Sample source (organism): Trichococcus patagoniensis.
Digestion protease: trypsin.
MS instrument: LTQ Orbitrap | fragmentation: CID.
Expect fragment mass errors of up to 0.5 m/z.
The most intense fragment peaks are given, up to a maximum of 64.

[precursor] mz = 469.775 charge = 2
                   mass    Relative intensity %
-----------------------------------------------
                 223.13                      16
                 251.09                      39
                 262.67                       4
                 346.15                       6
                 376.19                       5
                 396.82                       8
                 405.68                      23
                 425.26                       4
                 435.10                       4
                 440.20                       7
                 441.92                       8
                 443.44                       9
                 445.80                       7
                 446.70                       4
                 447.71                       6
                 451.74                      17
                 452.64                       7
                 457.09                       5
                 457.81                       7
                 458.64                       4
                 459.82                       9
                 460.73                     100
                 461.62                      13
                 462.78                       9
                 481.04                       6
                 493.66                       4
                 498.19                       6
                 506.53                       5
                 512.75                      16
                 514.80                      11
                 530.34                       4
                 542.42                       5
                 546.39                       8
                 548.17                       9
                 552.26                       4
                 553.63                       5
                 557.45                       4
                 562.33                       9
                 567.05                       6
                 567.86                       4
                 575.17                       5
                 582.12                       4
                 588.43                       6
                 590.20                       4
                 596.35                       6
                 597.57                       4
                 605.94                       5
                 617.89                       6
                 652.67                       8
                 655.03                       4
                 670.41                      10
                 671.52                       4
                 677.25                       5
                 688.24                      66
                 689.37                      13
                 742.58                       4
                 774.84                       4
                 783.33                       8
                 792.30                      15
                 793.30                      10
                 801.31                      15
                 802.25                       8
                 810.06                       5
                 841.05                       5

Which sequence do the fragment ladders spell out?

The neutral mass of the precursor (m/z 469.775, 2+) is 937.535 Da.

For the y series, read from the C-terminus and start from water plus a proton (19.018):
y? 575.17: +556.15 = a gap (residues unknown)
y? 688.24: +113.07 = L/I
y? 801.31: +113.07 = L/I
From the last y ion to the intact peptide (MH+): 137.23 = H

Starting from a proton (1.007), the b series reads from the N-terminus:
b2 251.09: +250.08 = possibly H + L/I, or S + Y (order not shown)
b? 677.25: +426.16 = a gap (residues unknown)
b? 792.30: +115.05 = D
(MH+ - H2O) less the final b ion: 128.23 = K/Q

Given the precursor mass, the b ion at 677.25 and the y ion at 575.17 break bonds that are 312.87 apart: a gap (residues unknown)

The steps fix HLL[gap 312.87]D(K/Q), where a mass stands for residues that they leave open. I and L are not distinguished.

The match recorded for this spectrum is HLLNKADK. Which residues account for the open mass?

Gap 312.87 -> NKA (313.175)
Calculated mass 937.535 Da; observed 937.535 Da.

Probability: 0.99
Marked peaks:
575.17: y5
688.24: y6 +L
801.31: y7 +L
251.09: b2 +HL
677.25: b6
792.30: b7 +D
396.82: b7^2+
783.33: y7-H2O
346.15: b3-H2O
223.13: a2
460.73: precursor-H2O^2+
689.37: y6 iso1
802.25: y7 iso1